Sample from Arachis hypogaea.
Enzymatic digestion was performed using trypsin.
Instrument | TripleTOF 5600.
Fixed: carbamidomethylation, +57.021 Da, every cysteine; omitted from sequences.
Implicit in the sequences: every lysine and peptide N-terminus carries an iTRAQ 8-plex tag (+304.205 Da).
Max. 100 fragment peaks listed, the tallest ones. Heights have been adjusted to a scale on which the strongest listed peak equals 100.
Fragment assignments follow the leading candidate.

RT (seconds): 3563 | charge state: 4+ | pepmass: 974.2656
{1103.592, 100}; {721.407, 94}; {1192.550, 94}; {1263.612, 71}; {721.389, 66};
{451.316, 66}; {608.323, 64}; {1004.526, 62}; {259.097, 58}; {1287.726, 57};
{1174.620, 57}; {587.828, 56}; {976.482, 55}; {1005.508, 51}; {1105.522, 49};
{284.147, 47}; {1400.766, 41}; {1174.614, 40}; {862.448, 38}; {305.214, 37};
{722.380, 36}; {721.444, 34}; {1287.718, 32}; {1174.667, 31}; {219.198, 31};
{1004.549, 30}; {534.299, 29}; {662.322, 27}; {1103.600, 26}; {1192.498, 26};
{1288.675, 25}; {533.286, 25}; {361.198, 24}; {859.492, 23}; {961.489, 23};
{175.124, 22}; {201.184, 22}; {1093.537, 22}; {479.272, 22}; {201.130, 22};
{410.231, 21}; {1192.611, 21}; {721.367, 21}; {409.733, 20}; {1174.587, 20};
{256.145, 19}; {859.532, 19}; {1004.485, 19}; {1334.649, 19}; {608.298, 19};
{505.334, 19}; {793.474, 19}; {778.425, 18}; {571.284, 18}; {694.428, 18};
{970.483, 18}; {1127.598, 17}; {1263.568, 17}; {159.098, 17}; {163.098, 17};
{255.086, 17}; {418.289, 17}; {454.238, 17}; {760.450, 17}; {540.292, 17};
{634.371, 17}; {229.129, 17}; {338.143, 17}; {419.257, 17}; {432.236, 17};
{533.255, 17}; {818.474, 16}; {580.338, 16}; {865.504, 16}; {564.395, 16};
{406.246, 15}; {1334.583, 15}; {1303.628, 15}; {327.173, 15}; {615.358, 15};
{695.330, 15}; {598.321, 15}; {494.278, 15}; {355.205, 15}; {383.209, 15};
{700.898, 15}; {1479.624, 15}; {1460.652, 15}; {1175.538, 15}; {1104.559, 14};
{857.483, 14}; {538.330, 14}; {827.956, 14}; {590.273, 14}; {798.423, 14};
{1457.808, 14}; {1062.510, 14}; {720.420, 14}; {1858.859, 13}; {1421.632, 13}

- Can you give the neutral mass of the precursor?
  Evaluating 4 × (m/z − 1.00728) gives 3893.033 Da.

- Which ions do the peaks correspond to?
  305.21  tag ion
361.20  y2
383.21  int PWV
432.24  y3
533.29  y4
608.32  b3
662.32  y5
721.41  b4
862.45  y7
976.48  y8
1004.53  b6
1103.60  b7
1105.52  y9
1174.62  b8
1175.54  y10-NH3
1192.55  y10
1263.61  y11
1287.73  b9
1334.65  y12
1457.81  b11
1460.65  y14-H2O

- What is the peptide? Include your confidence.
  TSDIPWVALIGQSVSIASAQSGSAASENSLETAWR
Conf.: 0.99
Also possible: none found